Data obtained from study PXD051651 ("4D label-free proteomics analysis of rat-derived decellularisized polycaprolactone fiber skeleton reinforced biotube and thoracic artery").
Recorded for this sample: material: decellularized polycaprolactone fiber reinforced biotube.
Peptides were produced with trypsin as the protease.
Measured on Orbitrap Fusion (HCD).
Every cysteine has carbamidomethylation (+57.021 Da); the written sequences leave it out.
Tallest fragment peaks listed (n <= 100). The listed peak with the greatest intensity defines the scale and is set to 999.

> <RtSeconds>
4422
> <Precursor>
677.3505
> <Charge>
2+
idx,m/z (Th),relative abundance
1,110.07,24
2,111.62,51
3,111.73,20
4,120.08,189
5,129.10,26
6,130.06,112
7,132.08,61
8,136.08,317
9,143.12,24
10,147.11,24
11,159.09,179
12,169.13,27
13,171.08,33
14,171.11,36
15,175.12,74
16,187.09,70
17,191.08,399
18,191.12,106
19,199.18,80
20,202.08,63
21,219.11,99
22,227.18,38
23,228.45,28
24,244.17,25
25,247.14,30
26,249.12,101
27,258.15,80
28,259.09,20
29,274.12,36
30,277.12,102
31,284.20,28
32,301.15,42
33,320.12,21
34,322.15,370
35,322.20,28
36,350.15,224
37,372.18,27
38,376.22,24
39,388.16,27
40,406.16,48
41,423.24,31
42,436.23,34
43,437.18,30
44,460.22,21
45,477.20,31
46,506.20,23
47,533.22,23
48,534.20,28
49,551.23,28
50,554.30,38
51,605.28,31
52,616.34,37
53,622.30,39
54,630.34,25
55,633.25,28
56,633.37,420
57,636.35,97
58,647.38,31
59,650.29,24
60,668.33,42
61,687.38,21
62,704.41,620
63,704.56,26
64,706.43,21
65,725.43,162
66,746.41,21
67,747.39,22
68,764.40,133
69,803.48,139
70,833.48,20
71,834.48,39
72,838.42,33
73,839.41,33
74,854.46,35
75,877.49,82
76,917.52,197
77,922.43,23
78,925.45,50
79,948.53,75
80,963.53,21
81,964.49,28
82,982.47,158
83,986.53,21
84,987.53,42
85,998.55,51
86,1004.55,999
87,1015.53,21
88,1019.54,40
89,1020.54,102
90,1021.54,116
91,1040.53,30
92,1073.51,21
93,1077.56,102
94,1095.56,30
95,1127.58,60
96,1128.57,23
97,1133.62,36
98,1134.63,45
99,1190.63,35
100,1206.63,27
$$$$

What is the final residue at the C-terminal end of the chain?
Arginine (R).

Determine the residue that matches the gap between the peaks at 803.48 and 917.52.
The difference is 114.04, which corresponds to asparagine (N), residue mass 114.04.

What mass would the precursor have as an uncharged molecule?
1352.686 Da, found by subtracting 1.00728 from the m/z and multiplying the difference by 2.

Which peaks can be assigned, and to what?
y(9)	1004.55
y(6)	704.41
y(5)	633.37
a(2)	322.15
Y immonium	136.08
b(2)	350.15
y(8)	917.52
F immonium	120.08
W immonium	159.09
y(7)	803.48
internal TF	249.12
y(1)	175.12
internal SN	202.08
y(9)-17	987.53
internal SNV	301.15
a(5)	622.30
y(5)-17	616.34
internal WS	274.12
internal VA	171.11
y(10)	1190.63
y(3)	423.24
b(3)	437.18
b(4)	551.23
b(4)-17	534.20
internal SNVA	372.18
internal WSN	388.16
internal VA-28	143.12
b(5)	650.29
b(4)-18	533.22
y(6)-17	687.38

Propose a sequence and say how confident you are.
{"YWSNVAPLTFR": 0.99}

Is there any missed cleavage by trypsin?
No site was missed.